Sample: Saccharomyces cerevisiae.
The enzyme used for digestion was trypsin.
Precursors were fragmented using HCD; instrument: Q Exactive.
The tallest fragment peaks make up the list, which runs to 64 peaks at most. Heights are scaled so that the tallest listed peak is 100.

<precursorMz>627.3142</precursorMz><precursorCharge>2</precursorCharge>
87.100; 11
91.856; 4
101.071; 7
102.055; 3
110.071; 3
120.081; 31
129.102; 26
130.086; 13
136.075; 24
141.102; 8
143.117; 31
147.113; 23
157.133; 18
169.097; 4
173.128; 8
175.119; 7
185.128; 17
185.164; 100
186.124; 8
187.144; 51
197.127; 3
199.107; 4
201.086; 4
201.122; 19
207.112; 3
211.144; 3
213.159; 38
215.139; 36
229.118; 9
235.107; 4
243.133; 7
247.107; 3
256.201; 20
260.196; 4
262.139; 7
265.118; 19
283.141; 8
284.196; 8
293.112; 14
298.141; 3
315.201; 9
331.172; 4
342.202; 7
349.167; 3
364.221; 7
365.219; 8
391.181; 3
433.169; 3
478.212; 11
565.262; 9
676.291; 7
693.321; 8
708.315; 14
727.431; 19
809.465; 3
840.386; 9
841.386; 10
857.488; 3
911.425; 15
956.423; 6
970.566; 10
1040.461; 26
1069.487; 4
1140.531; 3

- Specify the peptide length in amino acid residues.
  Residue count: 11.

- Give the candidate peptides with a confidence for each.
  {"LALDSYISEDK": "secure"}

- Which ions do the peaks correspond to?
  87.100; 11 [?]
91.856; 4 [?]
101.071; 7 [?]
102.055; 3 [immonium E]
110.071; 3 [?]
120.081; 31 [?]
129.102; 26 [y1-H2O]
130.086; 13 [y1-NH3]
136.075; 24 [immonium Y]
141.102; 8 [?]
143.117; 31 [?]
147.113; 23 [y1]
157.133; 18 [a2]
169.097; 4 [?]
173.128; 8 [?]
175.119; 7 [?]
185.128; 17 [b2]
185.164; 100 [?]
186.124; 8 [?]
187.144; 51 [?]
197.127; 3 [?]
199.107; 4 [?]
201.086; 4 [?]
201.122; 19 [?]
207.112; 3 [?]
211.144; 3 [?]
213.159; 38 [?]
215.139; 36 [?]
229.118; 9 [?]
235.107; 4 [?]
243.133; 7 [?]
247.107; 3 [?]
256.201; 20 [?]
260.196; 4 [?]
262.139; 7 [y2]
265.118; 19 [?]
283.141; 8 [?]
284.196; 8 [?]
293.112; 14 [?]
298.141; 3 [?]
315.201; 9 [?]
331.172; 4 [?]
342.202; 7 [?]
349.167; 3 [?]
364.221; 7 [?]
365.219; 8 [?]
391.181; 3 [y3]
433.169; 3 [?]
478.212; 11 [y4]
565.262; 9 [?]
676.291; 7 [?]
693.321; 8 [?]
708.315; 14 [?]
727.431; 19 [?]
809.465; 3 [?]
840.386; 9 [?]
841.386; 10 [y7]
857.488; 3 [?]
911.425; 15 [?]
956.423; 6 [y8]
970.566; 10 [?]
1040.461; 26 [?]
1069.487; 4 [?]
1140.531; 3 [y10]